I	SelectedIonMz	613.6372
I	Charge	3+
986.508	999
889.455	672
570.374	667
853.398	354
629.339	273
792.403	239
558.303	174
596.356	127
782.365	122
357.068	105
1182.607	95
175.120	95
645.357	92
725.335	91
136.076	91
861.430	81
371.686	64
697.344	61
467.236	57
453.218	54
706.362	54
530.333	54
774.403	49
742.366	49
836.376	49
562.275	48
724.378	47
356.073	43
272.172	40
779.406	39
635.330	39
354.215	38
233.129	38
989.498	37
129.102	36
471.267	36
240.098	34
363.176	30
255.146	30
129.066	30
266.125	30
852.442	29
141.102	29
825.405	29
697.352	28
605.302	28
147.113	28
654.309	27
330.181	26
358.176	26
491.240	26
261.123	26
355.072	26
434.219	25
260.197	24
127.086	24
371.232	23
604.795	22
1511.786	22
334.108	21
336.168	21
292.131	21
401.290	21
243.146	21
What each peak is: 986.508 (y9), 889.455 (y8), 853.398 (b7), 629.339 (y6), 792.403 (y7), 558.303 (y5), 782.365 (internal-PQHQYQ), 175.120 (y1), 725.335 (b6), 136.076 (immonium Y), 697.344 (a6), 836.376 (b7-NH3), 562.275 (b5), 272.172 (y2), 233.129 (internal-PY-CO), 471.267 (y4), 363.176 (b6++), 255.146 (y2-NH3), 266.125 (internal-QH), 141.102 (a2), 825.405 (a7), 654.309 (internal-PQHQY), 358.176 (internal-PPY), 491.240 (internal-PQHQ), 261.123 (internal-PY), 434.219 (b4), 292.131 (internal-QY)
Sequence: APQHQYQPPYASAQPR
Certainty: 0.65
Other possibilities: PAQHQYQPPYASAQPR (confidence 0.35)
Another sequence also explains some of the peaks.
Precursor neutral mass: 1837.890 Da

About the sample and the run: Source species: Enterobacter cloacae. Sample conditions: strain: ATCC 23355; material: cell lysate; extract: streptavidin enrichment of click-labelled proteins. Digestion protease: trypsin. The mass spectrometer was Q Exactive Plus. The peak lists were processed by MaxQuant, which moves fragments of known charge to their 1+ m/z.